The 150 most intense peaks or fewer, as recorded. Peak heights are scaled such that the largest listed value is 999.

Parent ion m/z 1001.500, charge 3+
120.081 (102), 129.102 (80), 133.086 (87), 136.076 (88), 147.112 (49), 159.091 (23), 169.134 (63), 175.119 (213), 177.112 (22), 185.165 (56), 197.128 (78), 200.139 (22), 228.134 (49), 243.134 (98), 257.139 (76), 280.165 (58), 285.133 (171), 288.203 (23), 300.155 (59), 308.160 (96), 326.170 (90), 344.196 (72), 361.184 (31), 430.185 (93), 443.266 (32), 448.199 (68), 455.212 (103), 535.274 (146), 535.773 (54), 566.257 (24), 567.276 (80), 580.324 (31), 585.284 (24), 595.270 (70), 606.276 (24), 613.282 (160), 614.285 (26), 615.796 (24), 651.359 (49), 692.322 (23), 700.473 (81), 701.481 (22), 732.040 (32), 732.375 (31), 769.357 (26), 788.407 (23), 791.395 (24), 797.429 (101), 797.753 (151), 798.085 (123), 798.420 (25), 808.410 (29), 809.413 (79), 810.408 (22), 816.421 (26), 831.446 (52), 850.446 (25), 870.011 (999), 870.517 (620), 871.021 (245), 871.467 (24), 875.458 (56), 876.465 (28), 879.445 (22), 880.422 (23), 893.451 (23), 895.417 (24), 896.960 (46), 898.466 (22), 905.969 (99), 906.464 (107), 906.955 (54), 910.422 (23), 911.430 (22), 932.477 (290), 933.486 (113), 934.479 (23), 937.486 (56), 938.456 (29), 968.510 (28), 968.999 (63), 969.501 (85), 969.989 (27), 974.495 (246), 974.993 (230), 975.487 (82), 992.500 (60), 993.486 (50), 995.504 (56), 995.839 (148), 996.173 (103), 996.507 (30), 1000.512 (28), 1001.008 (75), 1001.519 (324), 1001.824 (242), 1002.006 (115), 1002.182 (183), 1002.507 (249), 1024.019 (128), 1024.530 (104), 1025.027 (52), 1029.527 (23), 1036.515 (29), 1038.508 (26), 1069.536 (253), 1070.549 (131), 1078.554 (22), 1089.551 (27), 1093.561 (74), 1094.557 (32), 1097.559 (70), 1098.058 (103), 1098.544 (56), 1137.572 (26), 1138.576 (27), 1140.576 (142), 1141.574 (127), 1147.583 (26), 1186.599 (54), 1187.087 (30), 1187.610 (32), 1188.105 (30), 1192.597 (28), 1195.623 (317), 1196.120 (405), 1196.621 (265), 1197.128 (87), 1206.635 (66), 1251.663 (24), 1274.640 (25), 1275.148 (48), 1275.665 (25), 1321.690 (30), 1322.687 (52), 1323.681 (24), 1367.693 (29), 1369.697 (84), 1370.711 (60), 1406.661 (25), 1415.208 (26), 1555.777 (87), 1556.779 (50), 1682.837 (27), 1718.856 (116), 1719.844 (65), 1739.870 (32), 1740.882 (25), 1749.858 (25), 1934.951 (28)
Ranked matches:
- [Gln->pyro-Glu]-QTLEGTPVFVHAGPFANIAHGNSSIIADR (99%)
Calculated mass: 3001.5046 Da; Intensity explained: 45%; Residues the ladder does not order: Q1-L3, G5-T6, P7-V8, P14-A16, N22-I26, A27-D28
What each peak is: y23 2+ iso1 1196.120, y23 2+ 1195.623, y9 932.477, y23 2+ iso2 1196.621, y10 1069.536, y19 2+ 974.495, y19 2+ iso1 974.993, y1 175.119, b6 613.282, prec-NH3 3+ 995.839, y10 2+ 535.274, y11 1140.576, y20 2+ 1024.019, y11 iso1 1141.574, y9 iso1 933.486, y18 2+ iso1 906.464, prec-NH3 3+ iso1 996.173, b4 455.212, y21 2+ iso1 1098.058, immonium F 120.081, y18 2+ 905.969, LE internal 243.134, b3-H2O 308.160, b3 326.170, y23 2+ iso3 1197.128, y19 2+ iso2 975.487, b8 809.413, PV internal 197.128, PVF internal 344.196, b6-H2O 595.270, y21 2+ 1097.559, PV-CO internal 169.134, LEG internal 300.155, prec-H2O 3+ 995.504, y8 875.458, y23-H2O 2+ 1186.599, y10 2+ iso1 535.773, PVFVHA internal 651.359, NI internal 228.134, y25 2+ iso1 1275.148, y18-H2O 2+ 896.960, y17 1739.870, PVFV internal 443.266, y3 361.184, PVFVH internal 580.324, b26 2+ 1321.690, prec-NH3 3+ iso2 996.507, y13 1367.693, b9-H2O 938.456, y8 iso1 876.465, b11 1192.597, y16 1682.837, y22-NH3 2+ 1138.576, b10-NH3 1038.508, b6 iso1 614.285, b17 1749.858, y17 iso1 1740.882, y25 2+ 1274.640, b8-H2O 791.395, a6 585.284, b7-H2O 692.322, NI-CO internal 200.139

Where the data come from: The sample was taken from Homo sapiens. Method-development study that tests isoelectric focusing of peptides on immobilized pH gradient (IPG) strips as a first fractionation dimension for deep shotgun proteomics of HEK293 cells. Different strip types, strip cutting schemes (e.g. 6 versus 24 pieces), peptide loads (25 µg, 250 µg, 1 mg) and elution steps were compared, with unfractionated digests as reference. Acquired with HCD fragmentation.